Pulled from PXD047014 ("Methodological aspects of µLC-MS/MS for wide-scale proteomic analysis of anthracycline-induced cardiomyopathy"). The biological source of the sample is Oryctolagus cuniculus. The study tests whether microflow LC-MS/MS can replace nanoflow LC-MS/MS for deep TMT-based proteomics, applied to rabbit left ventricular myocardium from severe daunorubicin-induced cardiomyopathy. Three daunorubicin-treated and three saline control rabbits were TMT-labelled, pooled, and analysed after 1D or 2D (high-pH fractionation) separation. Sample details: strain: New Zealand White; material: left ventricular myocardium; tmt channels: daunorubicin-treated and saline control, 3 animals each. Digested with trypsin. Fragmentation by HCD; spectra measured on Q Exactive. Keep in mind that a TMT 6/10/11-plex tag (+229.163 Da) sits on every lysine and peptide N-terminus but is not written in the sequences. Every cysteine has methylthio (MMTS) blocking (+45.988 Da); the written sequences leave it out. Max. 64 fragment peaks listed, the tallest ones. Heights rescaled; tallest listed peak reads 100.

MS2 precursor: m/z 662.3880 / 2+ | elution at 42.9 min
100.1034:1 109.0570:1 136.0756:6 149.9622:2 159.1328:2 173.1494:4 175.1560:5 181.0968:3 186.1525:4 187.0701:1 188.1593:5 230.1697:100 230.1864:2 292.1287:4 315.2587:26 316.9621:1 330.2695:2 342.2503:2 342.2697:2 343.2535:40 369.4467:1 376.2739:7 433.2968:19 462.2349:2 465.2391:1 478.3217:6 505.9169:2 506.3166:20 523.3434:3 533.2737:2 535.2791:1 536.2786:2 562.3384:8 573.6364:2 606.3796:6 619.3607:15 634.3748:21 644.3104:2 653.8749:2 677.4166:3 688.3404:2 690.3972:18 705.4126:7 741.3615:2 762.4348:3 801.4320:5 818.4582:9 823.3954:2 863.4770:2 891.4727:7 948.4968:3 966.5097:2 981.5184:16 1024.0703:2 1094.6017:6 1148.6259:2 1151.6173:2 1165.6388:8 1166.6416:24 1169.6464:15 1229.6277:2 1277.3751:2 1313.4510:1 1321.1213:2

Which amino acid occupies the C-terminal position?
Lysine, K.

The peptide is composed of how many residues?
Peptide length = 8 residues.

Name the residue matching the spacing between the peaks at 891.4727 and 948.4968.
A gap of 57.0241 fits glycine (G), residue mass 57.0215.

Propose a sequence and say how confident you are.
LYQAGEGK (very high)

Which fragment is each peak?
y1 = 376.27; y2 = 433.30; y3 = 562.34; y4 = 619.36; y5 = 690.40; y6 = 818.46; y7 = 981.52; b1 = 343.25; b2 = 506.32; b3 = 634.37; b4 = 705.41; b5 = 762.43; b6 = 891.47; b7 = 948.50; y6-NH3 = 801.43; a1 = 315.26; a2 = 478.32; a3 = 606.38; a4 = 677.42; a6 = 863.48; precursor-NH3++ = 653.87; GE internal = 187.07; YQ internal = 292.13; Y immonium = 136.08; whole tag = 230.17